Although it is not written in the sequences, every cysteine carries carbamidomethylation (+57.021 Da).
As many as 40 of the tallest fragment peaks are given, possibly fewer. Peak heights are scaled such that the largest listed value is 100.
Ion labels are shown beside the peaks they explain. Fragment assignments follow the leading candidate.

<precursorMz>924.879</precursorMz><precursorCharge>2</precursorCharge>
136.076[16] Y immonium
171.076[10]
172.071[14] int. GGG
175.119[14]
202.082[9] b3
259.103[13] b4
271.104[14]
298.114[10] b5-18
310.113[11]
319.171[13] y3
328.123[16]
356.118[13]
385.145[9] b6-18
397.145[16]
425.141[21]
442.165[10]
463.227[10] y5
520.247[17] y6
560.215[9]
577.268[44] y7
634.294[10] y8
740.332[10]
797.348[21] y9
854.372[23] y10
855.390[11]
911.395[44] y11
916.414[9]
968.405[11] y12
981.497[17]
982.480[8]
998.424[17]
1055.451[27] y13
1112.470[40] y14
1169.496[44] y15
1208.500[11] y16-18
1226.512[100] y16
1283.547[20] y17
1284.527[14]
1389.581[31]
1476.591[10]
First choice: GGSGGSYGGGGSGGGYGGGSGSRG
Match probability: 99%
Cleavages seen: 16 of 23; Observed mass: 1847.743 Da

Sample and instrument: Sample source (organism): Homo sapiens. The sample: material: breast tumour tissue (FFPE) spiked with super-SILAC mix. Spectra were acquired by HCD fragmentation.